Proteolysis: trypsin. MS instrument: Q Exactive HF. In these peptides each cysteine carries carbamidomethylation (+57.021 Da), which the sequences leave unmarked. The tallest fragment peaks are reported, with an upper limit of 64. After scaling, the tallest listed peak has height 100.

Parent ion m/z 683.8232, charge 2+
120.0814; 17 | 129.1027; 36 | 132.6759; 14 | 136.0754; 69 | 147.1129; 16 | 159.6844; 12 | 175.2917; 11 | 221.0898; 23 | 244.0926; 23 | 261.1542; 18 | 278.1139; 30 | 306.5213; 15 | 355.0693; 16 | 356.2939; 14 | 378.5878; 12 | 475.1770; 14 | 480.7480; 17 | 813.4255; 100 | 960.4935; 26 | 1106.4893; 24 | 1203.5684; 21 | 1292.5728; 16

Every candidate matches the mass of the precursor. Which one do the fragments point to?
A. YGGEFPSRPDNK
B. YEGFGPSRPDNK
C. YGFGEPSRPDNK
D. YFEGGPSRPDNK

A (YGGEFPSRPDNK). The matched b and y ions number 9 for A, 5 for B, 6 for C and 5 for D.

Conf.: 99%
Peak labels: 120.0814 [imm. F] | 129.1027 [y1-H2O] | 136.0754 [imm. Y] | 147.1129 [y1] | 221.0898 [b2] | 244.0926 [internal GGE] | 261.1542 [y2] | 278.1139 [b3] | 480.7480 [y8^2+] | 813.4255 [y7] | 960.4935 [y8] | 1106.4893 [b10] | 1203.5684 [y11]